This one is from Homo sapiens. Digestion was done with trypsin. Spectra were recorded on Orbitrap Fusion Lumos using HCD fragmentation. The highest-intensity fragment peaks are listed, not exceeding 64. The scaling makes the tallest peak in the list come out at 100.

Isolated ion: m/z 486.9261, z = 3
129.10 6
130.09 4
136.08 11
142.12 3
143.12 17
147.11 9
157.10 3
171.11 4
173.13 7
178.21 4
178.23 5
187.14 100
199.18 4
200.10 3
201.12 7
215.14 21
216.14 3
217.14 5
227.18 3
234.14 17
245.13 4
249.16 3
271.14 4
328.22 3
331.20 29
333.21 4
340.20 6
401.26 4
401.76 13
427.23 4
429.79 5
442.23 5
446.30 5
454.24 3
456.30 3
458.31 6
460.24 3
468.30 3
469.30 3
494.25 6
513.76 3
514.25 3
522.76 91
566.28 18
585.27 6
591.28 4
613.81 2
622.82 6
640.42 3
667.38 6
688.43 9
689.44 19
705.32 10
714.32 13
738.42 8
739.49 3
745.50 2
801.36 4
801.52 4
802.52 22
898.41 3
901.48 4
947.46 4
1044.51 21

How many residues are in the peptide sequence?
Length: 12 residues.

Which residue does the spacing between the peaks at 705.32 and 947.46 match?
Observed 242.14, residue mass 242.14, matched to lysine (K) with a diglycine remnant of ubiquitin.

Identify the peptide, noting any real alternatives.
1. TILSPK(gg)NMEPSK 99%

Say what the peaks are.
129.10 [y1-18], 130.09 [y1-17], 147.11 [y1], 157.10 [y3-18^2], 173.13 [internal-LS-28], 187.14 [a2], 199.18 [internal-IL-28], 201.12 [internal-LS], 215.14 [b2], 216.14 [y2-18], 227.18 [internal-IL], 234.14 [y2], 328.22 [b3], 331.20 [y3], 340.20 [internal-PK(gg)], 427.23 [internal-SPK(gg)], 442.23 [y4-18], 454.24 [internal-PK(gg)N], 460.24 [y4], 513.76 [y8-18^2], 514.25 [y8-17^2], 522.76 [y8^2], 566.28 [y9^2], 591.28 [y5], 622.82 [y10^2], 705.32 [y6], 714.32 [internal-PK(gg)NME], 947.46 [y7], 1044.51 [y8]

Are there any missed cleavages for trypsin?
No.

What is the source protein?
High affinity cationic amino acid transporter 1 (SLC7A1, P30825), residues 479 to 490.

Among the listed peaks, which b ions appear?
b2 and b3.

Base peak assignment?
m/z 187.14 is labelled a2, which refers to the first 2 residues (TI), charge 1+, minus CO.